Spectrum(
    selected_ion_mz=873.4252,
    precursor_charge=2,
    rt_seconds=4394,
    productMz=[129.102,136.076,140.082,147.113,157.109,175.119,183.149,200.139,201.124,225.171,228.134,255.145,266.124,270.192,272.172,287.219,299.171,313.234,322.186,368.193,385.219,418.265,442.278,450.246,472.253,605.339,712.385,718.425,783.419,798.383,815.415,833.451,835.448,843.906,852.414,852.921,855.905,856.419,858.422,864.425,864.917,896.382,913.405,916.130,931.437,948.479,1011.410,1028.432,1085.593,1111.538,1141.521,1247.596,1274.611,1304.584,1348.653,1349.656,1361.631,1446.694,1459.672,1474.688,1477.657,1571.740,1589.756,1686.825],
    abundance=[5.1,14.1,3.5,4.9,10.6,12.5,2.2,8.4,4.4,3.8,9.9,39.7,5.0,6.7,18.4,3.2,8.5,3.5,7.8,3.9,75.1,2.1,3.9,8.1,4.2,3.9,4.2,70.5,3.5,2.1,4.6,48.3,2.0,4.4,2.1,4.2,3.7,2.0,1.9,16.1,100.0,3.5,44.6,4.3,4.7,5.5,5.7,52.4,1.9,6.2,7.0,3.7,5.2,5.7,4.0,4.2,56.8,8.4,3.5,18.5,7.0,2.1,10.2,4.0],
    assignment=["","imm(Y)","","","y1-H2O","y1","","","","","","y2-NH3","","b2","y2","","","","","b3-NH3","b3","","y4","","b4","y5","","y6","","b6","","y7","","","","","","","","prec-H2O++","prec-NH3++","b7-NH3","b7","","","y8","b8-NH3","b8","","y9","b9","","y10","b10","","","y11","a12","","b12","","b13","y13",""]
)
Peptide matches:
- RLDSYYDDLYGLPR - secure
Mods: none; Molecular formula: C79H116N20O25; Calculated monoisotopic mass: 1744.8420 Da; Precursor mass error: -3.6 ppm; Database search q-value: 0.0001; Source protein: Formylmethanofuran dehydrogenase subunit A (EHO51_19140, A0A3G8MBG9); Location: 509-522

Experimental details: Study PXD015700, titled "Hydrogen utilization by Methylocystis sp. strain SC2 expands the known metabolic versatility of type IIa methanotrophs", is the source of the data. The sample comes from Methylocystis hydrogenophila. Conditions of this sample: strain: SC2; material: cells. Digest: trypsin. MS instrument: Q Exactive.